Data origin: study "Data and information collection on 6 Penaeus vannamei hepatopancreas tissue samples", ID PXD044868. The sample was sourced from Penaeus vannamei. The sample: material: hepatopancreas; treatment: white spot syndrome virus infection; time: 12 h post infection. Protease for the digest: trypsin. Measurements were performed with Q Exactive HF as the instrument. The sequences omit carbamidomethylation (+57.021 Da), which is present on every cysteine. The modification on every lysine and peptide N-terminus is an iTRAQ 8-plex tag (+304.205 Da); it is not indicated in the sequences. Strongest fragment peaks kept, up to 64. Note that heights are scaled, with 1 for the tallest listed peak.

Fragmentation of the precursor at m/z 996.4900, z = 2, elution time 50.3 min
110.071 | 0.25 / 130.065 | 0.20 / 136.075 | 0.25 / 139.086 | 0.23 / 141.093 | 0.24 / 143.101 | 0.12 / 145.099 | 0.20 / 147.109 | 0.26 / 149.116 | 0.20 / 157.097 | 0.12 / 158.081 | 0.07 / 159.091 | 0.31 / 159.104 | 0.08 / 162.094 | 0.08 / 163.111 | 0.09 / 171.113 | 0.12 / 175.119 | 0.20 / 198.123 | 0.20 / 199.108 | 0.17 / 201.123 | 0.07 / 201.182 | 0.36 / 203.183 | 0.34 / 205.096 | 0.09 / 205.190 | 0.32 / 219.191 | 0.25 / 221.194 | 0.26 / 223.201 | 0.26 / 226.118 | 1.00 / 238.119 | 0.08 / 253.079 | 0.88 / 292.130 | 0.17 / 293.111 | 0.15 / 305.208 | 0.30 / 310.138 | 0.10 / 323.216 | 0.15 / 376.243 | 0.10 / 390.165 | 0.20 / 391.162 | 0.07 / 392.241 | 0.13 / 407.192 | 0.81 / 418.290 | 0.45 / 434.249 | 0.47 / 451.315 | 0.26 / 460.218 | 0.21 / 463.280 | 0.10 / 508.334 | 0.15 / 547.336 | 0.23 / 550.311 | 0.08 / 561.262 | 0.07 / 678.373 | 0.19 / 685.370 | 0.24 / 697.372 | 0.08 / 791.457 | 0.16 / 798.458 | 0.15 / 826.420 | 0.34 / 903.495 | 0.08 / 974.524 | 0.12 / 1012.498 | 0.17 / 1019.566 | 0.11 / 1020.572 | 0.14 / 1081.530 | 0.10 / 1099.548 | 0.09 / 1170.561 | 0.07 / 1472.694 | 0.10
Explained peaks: 407.192 y3+, 826.420 b5+, 159.091 W immonium, 136.075 Y immonium, 390.165 y3-NH3+, 1012.498 b6+, 292.130 y2-H2O+, 293.111 y2-NH3+, 392.241 b1+, 1081.530 b7-H2O+, 463.280 b2+, 310.138 y2+, 1472.694 b11+, 1099.548 b7+, 550.311 b3+, 697.372 b4+, 1170.561 b8+
Hits:
#1 SASFEWSATSNIPQY, 50%
#2 SASFEWSATSNLPQY, 50%
I/L variants: identical fragment masses.
Neutral mass: 1990.965 Da